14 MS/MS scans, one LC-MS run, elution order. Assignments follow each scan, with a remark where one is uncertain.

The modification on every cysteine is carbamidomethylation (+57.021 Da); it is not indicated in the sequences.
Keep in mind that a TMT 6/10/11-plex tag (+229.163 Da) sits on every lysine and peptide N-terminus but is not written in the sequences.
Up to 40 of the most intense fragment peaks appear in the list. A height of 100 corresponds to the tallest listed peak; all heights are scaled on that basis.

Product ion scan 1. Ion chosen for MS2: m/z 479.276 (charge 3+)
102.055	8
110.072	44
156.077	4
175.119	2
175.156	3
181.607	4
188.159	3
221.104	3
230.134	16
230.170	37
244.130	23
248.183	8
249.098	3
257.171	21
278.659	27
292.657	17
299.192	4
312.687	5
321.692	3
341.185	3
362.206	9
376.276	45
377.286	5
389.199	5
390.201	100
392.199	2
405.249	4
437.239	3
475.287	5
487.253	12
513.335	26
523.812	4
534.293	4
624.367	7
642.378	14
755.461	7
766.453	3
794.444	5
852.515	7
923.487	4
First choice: CPPPLEHK
Confidence in the match: 99%
Ion assignments:
* 376.276 = y1 +K
* 513.335 = y2 +H
* 257.171 = y2^2+
* 642.378 = y3 +E
* 321.692 = y3^2+
* 755.461 = y4 +L
* 852.515 = y5 +P
* 475.287 = y6^2+ +P
* 523.812 = y7^2+ +P
* 390.201 = b1 +C
* 487.253 = b2 +P
* 794.444 = b5 +PPL
* 923.487 = b6 +E
* 624.367 = y3-H2O
* 312.687 = y3-H2O^2+
* 362.206 = a1
* 766.453 = a5
* 405.249 = int. PPPL
* 437.239 = int. PPLE
* 534.293 = int. PPPLE
* 102.055 = imm E
* 110.072 = imm H
* 230.170 = whole tag

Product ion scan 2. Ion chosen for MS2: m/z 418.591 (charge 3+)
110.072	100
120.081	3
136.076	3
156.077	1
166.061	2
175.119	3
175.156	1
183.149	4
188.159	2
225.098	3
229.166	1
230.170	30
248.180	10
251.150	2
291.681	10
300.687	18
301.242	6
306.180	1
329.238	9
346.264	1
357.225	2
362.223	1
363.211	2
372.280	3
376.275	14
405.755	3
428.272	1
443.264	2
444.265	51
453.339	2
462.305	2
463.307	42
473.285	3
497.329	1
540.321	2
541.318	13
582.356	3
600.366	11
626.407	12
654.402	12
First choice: VDPLHSK
Confidence in the match: 99%
Ion assignments:
* 376.275 = y1 +K
* 463.307 = y2 +S
* 600.366 = y3 +H
* 300.687 = y3^2+
* 357.225 = y4^2+ +L
* 405.755 = y5^2+ +P
* 329.238 = b1 +V
* 444.265 = b2 +D
* 541.318 = b3 +P
* 654.402 = b4 +L
* 582.356 = y3-H2O
* 291.681 = y3-H2O^2+
* 301.242 = a1
* 626.407 = a4
* 225.098 = int. HS
* 251.150 = int. LH
* 110.072 = imm H
* 230.170 = whole tag

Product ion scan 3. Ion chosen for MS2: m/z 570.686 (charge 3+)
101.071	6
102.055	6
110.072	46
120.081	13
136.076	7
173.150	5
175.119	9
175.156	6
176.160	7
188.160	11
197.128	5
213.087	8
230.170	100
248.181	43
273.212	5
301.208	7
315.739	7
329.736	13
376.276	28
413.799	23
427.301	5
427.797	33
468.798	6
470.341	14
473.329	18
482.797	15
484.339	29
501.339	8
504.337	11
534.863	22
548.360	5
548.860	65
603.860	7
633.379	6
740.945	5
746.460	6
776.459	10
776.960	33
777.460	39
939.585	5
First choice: FKTELEQK
Confidence in the match: 90%
Ion assignments:
* 376.276 = y1 +K
* 504.337 = y2 +Q
* 633.379 = y3 +E
* 746.460 = y4 +L
* 482.797 = b4^2+
* 603.860 = b6^2+ +LE
* 101.071 = imm Q
* 102.055 = imm E
* 120.081 = imm F
* 230.170 = whole tag

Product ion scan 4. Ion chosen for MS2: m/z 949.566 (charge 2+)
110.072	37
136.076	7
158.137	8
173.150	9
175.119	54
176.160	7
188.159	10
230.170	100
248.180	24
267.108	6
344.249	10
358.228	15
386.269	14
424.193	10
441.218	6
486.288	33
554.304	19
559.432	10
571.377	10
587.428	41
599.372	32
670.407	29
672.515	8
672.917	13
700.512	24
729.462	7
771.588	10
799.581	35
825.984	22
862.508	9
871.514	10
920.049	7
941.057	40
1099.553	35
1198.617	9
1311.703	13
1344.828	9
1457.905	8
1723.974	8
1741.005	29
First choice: KLVPFATELHER
Confidence in the match: 99%
Ion assignments:
* 175.119 = y1 +R
* 441.218 = y3 +HE
* 554.304 = y4 +L
* 1099.553 = y9
* 1198.617 = y10 +V
* 1311.703 = y11 +L
* 587.428 = b1 +K
* 700.512 = b2 +L
* 799.581 = b3 +V
* 1344.828 = b8
* 672.917 = b8^2+
* 1457.905 = b9 +L
* 729.462 = b9^2+
* 862.508 = b11^2+ +HE
* 424.193 = y3-NH3
* 559.432 = a1
* 672.515 = a2
* 771.588 = a3
* 941.057 = precursor-NH3^2+
* 267.108 = int. HE
* 110.072 = imm H
* 230.170 = whole tag

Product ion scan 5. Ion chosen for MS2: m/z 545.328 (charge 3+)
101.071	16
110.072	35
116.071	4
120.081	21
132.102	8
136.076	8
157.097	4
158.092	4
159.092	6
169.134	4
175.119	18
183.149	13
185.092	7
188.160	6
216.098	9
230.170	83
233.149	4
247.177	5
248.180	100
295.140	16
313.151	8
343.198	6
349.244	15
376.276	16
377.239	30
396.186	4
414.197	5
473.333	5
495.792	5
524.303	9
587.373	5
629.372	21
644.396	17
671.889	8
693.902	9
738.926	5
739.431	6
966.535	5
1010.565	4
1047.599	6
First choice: unknown

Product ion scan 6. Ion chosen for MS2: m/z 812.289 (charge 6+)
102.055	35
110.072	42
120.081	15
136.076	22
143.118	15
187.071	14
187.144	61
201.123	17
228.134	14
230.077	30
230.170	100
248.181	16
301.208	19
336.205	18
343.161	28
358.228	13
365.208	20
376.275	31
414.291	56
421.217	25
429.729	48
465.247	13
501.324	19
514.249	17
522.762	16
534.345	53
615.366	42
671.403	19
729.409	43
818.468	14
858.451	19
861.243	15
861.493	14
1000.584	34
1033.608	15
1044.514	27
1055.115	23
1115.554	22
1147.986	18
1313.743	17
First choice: AISNNEADAVTLDGGLVYEAGLKPNNLKPVVAEFHGTK
Confidence in the match: 90%
Ion assignments:
* 376.275 = y1 +K
* 534.345 = y3 +GT
* 671.403 = y4 +H
* 336.205 = y4^2+
* 818.468 = y5 +F
* 1313.743 = y10
* 1055.115 = y15^2+
* 1000.584 = y21^3+
* 1033.608 = y22^3+ +V
* 301.208 = b1 +A
* 414.291 = b2 +I
* 501.324 = b3 +S
* 615.366 = b4 +N
* 729.409 = b5 +N
* 858.451 = b6 +E
* 1044.514 = b8 +AD
* 1115.554 = b9 +A
* 187.071 = int. AD
* 201.123 = int. IS
* 228.134 = int. NL
* 230.077 = int. DGG
* 343.161 = int. LDGG
* 102.055 = imm E
* 110.072 = imm H
* 120.081 = imm F
* 136.076 = imm Y
* 230.170 = whole tag

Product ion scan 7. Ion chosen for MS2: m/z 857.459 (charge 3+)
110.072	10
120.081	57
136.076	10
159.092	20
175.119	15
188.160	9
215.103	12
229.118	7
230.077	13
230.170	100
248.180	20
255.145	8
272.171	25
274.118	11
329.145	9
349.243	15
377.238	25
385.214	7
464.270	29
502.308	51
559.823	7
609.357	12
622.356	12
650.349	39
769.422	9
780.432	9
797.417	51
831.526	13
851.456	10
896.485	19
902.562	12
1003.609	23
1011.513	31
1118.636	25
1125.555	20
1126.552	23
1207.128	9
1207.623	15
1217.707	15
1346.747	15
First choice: FSWFVDDVEVNTATTKPR
Confidence in the match: 99%
Ion assignments:
* 175.119 = y1 +R
* 272.171 = y2 +P
* 831.526 = y5 +TTK
* 902.562 = y6 +A
* 1003.609 = y7 +T
* 502.308 = y7^2+
* 780.432 = y12^2+
* 377.238 = b1 +F
* 464.270 = b2 +S
* 650.349 = b3 +W
* 797.417 = b4 +F
* 896.485 = b5 +V
* 1011.513 = b6 +D
* 255.145 = y2-NH3
* 349.243 = a1
* 622.356 = a3
* 769.422 = a4
* 851.456 = precursor-H2O^3+
* 215.103 = int. VD
* 229.118 = int. VE
* 274.118 = int. SW
* 120.081 = imm F
* 159.092 = imm W
* 230.170 = whole tag

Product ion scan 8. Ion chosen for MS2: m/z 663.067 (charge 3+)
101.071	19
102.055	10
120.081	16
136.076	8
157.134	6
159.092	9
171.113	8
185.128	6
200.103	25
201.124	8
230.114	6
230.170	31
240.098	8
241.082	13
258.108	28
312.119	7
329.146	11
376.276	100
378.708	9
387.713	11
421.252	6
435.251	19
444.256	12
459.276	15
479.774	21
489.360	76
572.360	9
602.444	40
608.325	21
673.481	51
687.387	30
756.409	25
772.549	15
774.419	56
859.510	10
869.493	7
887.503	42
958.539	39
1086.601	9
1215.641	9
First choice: TQLDSLAQEVALLK
Confidence in the match: 99%
Ion assignments:
* 376.276 = y1 +K
* 489.360 = y2 +L
* 602.444 = y3 +L
* 673.481 = y4 +A
* 772.549 = y5 +V
* 459.276 = b2 +TQ
* 572.360 = b3 +L
* 687.387 = b4 +D
* 774.419 = b5 +S
* 887.503 = b6 +L
* 958.539 = b7 +A
* 1086.601 = b8 +Q
* 1215.641 = b9 +E
* 756.409 = b5-H2O
* 869.493 = b6-H2O
* 859.510 = a6
* 157.134 = int. LA-CO
* 171.113 = int. VA
* 185.128 = int. LA
* 200.103 = int. AQ
* 201.124 = int. SL
* 230.114 = int. QE-CO
* 240.098 = int. QE-H2O
* 258.108 = int. QE
* 329.146 = int. AQE
* 101.071 = imm Q
* 102.055 = imm E
* 230.170 = whole tag

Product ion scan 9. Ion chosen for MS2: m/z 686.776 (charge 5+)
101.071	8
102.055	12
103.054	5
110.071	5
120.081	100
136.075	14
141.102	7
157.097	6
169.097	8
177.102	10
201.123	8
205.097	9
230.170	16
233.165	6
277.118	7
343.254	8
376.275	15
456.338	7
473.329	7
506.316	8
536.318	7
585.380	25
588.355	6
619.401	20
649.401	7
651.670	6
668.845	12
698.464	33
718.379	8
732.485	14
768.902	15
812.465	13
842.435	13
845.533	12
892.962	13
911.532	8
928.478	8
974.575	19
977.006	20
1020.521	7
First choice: IIELFEVGFLSPATFTVYEYHRPDK
Confidence in the match: 99%
Ion assignments:
* 376.275 = y1 +K
* 588.355 = y3 +PD
* 668.845 = y8^2+
* 718.379 = y9^2+ +V
* 768.902 = y10^2+ +T
* 842.435 = y11^2+ +F
* 892.962 = y12^2+ +T
* 928.478 = y13^2+ +A
* 977.006 = y14^2+ +P
* 651.670 = y14^3+
* 1020.521 = y15^2+ +S
* 343.254 = b1 +I
* 456.338 = b2 +I
* 585.380 = b3 +E
* 698.464 = b4 +L
* 845.533 = b5 +F
* 974.575 = b6 +E
* 141.102 = int. PA-CO
* 157.097 = int. VG
* 169.097 = int. PA
* 177.102 = int. GF-CO
* 201.123 = int. LS
* 205.097 = int. GF
* 277.118 = int. FE
* 102.055 = imm E
* 110.071 = imm H
* 120.081 = imm F
* 136.075 = imm Y
* 230.170 = whole tag

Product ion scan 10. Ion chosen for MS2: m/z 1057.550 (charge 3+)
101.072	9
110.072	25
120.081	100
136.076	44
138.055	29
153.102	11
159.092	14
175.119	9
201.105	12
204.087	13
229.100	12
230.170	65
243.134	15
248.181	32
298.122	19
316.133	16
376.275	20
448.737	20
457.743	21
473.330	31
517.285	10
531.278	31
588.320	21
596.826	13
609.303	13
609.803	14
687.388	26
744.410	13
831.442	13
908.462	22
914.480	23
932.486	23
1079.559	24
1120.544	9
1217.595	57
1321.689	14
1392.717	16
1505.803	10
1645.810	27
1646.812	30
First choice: unidentified

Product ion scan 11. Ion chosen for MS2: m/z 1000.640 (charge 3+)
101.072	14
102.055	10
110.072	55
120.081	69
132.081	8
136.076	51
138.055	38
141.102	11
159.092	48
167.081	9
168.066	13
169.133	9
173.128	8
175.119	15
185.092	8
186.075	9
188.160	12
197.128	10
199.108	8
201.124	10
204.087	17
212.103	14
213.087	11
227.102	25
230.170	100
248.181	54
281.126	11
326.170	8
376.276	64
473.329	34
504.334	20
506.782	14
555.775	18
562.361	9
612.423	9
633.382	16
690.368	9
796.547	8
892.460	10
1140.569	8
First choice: no confident match

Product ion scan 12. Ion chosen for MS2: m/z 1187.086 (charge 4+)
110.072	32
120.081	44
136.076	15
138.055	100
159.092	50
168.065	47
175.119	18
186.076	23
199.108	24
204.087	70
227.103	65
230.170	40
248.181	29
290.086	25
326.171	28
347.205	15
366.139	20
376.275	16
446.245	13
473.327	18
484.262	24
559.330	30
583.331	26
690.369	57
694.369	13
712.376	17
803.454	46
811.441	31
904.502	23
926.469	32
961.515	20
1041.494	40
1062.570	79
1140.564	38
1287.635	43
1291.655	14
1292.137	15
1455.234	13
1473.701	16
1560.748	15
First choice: unknown

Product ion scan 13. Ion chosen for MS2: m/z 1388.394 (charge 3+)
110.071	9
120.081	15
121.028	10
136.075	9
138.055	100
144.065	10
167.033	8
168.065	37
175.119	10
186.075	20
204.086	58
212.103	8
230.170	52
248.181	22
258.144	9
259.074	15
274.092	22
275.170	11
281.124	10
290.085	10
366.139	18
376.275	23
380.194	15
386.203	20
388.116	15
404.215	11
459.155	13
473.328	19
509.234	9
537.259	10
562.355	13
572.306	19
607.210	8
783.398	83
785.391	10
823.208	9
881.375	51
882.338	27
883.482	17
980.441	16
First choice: no reliable match

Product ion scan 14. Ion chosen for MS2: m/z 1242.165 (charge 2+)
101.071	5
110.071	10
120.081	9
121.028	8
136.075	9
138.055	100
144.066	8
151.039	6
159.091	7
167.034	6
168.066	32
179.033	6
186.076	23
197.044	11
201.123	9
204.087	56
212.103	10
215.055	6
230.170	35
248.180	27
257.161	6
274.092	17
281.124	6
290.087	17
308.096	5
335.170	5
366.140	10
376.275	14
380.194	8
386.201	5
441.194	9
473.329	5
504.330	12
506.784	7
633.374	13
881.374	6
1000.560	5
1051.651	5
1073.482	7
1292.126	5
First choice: no peptide assigned

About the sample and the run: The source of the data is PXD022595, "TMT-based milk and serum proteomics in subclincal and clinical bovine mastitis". The material is from Bos taurus. BCA protein assay; 35 µg protein reduced (DTT), alkylated (IAA), acetone-precipitated, trypsin-digested; TMT sixplex labelling with pooled internal standard; DDA LC-MS/MS on Q Exactive. Recorded for this sample: material: serum. The protease here was trypsin. MS used: Q Exactive.